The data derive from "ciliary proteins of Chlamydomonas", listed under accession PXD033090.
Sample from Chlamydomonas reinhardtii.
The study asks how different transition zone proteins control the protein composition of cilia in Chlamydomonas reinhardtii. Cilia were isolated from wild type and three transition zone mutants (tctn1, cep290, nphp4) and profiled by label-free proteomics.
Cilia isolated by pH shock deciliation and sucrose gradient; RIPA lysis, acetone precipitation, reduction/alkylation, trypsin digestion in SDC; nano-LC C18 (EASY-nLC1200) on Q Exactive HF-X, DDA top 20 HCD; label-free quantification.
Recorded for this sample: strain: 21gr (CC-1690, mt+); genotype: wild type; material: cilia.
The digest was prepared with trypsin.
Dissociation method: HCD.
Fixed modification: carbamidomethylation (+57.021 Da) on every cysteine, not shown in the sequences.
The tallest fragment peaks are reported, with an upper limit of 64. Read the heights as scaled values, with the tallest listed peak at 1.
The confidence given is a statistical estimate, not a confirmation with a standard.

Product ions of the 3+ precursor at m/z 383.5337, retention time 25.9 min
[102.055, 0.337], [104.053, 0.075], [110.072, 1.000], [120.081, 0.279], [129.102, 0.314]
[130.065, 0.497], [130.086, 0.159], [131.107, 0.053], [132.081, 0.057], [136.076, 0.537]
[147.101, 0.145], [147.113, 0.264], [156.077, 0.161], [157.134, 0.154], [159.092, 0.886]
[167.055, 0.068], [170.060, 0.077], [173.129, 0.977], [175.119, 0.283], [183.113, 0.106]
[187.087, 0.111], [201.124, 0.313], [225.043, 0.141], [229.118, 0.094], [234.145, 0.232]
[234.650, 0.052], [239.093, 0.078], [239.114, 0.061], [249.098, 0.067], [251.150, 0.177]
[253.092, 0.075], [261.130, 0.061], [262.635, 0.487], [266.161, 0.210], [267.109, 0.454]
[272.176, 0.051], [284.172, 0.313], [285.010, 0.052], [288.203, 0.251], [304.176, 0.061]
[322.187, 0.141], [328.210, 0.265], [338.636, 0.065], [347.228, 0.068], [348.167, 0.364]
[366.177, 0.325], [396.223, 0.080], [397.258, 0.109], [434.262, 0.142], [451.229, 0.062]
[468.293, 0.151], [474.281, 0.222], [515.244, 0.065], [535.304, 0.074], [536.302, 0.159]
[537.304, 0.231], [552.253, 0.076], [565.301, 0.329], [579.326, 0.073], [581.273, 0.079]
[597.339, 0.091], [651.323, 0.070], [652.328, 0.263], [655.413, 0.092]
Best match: HEVWEALHK
Probability: 99%
PTMs: none
Error: +1.6 ppm
Explained intensity: 41%
Bonds covered: 7 of 8
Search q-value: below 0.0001
Organism: Chlamydomonas reinhardtii
Residues the ladder does not order: H1-E2
What each peak is:
  147.113 y1+
  284.172 y2+
  397.258 y3+
  468.293 y4+
  234.650 y4++
  597.339 y5+
  267.109 b2+
  366.177 b3+
  552.253 b4+
  129.102 y1-H2O+
  130.086 y1-NH3+
  266.161 y2-H2O+
  579.326 y5-H2O+
  249.098 b2-H2O+
  348.167 b3-H2O+
  239.114 a2+
  322.187 internal ALH
  451.229 internal EALH
  102.055 imm E
  110.072 imm H
  159.092 imm W